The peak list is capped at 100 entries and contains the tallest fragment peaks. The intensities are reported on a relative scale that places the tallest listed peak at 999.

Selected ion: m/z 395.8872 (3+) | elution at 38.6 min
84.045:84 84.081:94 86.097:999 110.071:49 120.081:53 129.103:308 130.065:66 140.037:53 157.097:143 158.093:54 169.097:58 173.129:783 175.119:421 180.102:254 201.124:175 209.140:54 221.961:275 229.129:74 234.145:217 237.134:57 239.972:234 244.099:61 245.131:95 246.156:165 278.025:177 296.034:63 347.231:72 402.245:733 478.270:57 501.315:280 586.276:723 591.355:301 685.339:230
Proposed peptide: ARGWDVVGVAR 99%
Mods: none | Elemental formula: C52H84N18O14 | Monoisotopic mass: 1184.6414 Da | Intensity explained: 36% | Precursor neutral mass: 1184.640 Da | Order not fixed by the main ion series: A1-D5, G8-V9
Labelled peaks: 158.093: y1-NH3, 175.119: y1, 229.129: y2-NH3, 246.156: y2, 402.245: y4, 501.315: y5, 586.276: b5, 685.339: b6

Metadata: The sample is from Microbacterium sp. Sample details: strain: HG3. Proteolytic enzyme: trypsin. Acquired on Q Exactive HF.